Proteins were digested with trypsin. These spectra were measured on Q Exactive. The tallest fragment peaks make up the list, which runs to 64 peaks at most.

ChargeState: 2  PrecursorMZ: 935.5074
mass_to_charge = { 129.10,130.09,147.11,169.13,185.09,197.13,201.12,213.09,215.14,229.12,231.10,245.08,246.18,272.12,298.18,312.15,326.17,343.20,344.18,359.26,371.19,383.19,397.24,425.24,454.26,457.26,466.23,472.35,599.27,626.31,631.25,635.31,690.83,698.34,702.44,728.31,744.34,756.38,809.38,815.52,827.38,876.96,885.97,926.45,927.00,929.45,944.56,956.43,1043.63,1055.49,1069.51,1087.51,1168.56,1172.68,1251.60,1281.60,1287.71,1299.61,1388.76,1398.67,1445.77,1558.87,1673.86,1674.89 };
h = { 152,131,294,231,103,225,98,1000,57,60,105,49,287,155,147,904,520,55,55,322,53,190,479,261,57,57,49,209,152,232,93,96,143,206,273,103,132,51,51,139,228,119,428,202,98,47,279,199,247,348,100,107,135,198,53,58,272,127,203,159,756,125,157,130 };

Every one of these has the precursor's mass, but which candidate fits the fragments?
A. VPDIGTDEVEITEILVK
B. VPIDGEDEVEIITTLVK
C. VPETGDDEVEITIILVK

A (VPDIGTDEVEITEILVK).

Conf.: confident
Labelled peaks: y1-18 (129.10) | y1-17 (130.09) | y1 (147.11) | a2 (169.13) | internal PD-28 (185.09) | b2 (197.13) | internal DI-28 (201.12) | internal PD (213.09) | internal IT (215.14) | internal DI (229.12) | internal TE (231.10) | internal DE (245.08) | y2 (246.18) | b3 (312.15) | internal PDI (326.17) | internal EIT (344.18) | y3 (359.26) | internal PDIG (383.19) | a4 (397.24) | b4 (425.24) | internal ITEI (457.26) | y4 (472.35) | internal PDIGTD (599.27) | b7 (698.34) | y6 (702.44) | y7 (815.52) | b8 (827.38) | y16-18^2+ (876.96) | y16^2+ (885.97) | b9 (926.45) | precursor-17^2+ (927.00) | y8 (944.56) | y9 (1043.63) | b10 (1055.49) | b11 (1168.56) | y10 (1172.68) | b12-18 (1251.60) | y11 (1287.71) | y12 (1388.76) | b13 (1398.67) | y13 (1445.77)